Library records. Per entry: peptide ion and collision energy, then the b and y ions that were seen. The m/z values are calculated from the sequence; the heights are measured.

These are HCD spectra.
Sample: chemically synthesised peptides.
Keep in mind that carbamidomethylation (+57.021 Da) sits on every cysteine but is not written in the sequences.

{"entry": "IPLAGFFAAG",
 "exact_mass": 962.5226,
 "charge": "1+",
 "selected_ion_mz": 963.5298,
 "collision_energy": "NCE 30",
 "data": {"599.3552": [100, "b6"],"211.1441": [91, "b2"],"746.4236": [63, "b7"],"817.4607": [57, "b8"],"452.2867": [53, "b5"],"395.2653": [50, "b4"],"850.4457": [49, "y9"],"324.2282": [41, "b3"],"888.4978": [31, "b9"],"365.1819": [15, "y4"],"147.0764": [7, "y2"]}}

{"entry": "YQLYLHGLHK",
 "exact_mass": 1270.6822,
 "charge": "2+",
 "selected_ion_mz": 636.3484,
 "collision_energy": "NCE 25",
 "data": {"292.1292": [100, "b2"],"980.5676": [100, "y8"],"867.4835": [50, "y7"],"405.2133": [30, "b3"],"490.7874": [30, "y8 2+"],"591.3362": [30, "y5"],"704.4202": [30, "y6"],"454.2773": [20, "y4"],"554.8167": [20, "y9 2+"],"563.2957": [20, "b9 2+"],"988.5251": [20, "b8"],"147.1128": [10, "y1"],"284.1717": [10, "y2"],"818.4196": [10, "b6"],"1125.5840": [10, "b9"]}}

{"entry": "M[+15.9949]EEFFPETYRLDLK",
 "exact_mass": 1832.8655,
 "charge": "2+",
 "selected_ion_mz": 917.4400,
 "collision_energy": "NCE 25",
 "data": {"1134.6154": [100, "y9"],"260.1969": [52, "y2"],"1574.6832": [38, "b12"],"406.1279": [31, "b3"],"553.1963": [31, "b4"],"1281.6837": [28, "y10"],"277.0853": [20, "b2"],"700.2647": [20, "b5"],"1428.7522": [15, "y11"],"779.4010": [13, "y12 2+"],"147.1128": [7, "y1"],"908.5200": [7, "y7"],"787.8452": [6, "b12 2+"],"641.3455": [5, "y10 2+"],"714.8797": [5, "y11 2+"],"807.4723": [5, "y6"],"844.3873": [5, "b13 2+"],"1557.7948": [5, "y12"],"1687.7672": [5, "b13"],"644.4090": [4, "y5"],"375.2238": [3, "y3"],"567.8113": [3, "y9 2+"],"488.3079": [2, "y4"],"926.3600": [2, "b7"],"1037.5626": [2, "y8"],"1346.5721": [2, "b10"],"843.9223": [1, "y13 2+"],"1459.6562": [1, "b11"]}}

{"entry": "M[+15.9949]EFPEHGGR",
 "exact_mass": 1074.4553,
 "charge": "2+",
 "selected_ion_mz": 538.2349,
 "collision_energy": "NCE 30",
 "data": {"652.3162": [100, "y6"],"277.0853": [31, "b2"],"424.1537": [31, "b3"],"799.3846": [31, "y7"],"400.1959": [23, "y7 2+"],"175.1190": [18, "y1"],"326.6617": [17, "y6 2+"],"426.2208": [15, "y4"],"289.1619": [11, "y3"],"555.2634": [7, "y5"],"928.4272": [7, "y8"],"787.3079": [2, "b6"]}}